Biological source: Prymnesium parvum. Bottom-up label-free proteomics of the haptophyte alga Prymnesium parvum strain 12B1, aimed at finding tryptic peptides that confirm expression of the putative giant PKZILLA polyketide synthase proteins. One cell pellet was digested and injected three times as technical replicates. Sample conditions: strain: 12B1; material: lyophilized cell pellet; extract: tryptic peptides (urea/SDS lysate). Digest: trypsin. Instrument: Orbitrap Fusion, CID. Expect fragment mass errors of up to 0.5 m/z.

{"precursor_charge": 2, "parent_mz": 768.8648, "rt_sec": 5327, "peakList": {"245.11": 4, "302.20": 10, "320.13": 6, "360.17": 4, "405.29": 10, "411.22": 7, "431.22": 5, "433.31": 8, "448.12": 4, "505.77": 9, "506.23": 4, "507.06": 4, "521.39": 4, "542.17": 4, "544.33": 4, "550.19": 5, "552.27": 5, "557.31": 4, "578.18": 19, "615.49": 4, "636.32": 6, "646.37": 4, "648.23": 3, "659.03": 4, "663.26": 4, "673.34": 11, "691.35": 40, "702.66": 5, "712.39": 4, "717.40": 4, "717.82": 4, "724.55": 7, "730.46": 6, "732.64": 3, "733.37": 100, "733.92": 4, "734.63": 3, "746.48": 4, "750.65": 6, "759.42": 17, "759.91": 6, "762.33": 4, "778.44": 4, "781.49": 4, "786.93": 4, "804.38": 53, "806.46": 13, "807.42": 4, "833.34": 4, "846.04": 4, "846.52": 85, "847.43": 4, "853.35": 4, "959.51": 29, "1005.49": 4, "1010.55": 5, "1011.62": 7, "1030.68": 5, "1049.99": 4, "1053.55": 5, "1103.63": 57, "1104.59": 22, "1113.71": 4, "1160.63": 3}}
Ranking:
#1 FDEDAILPDGSVMK | very strong
Chemical formula: C67H105N15O24S
Calculated monoisotopic mass: 1535.7178 Da
Bond coverage: 7 of 13
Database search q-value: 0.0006
From protein: Enoyl-[acyl-carrier-protein] reductase (NADH) (AB1Y20_005054, A0AB34J283)
Protein positions: 98-111
Species: Prymnesium parvum
Fragment assignments: b2-H2O 245.11; y3-NH3 360.17; y5 521.39; a5 550.19; b5 578.18; y6 636.32; a6 663.26; b6-H2O 673.34; b6 691.35; y7 733.37; precursor-H2O(2+) 759.91; b7 804.38; y8 846.52; y8+i 847.43; y9 959.51; y10 1030.68; b11 1160.63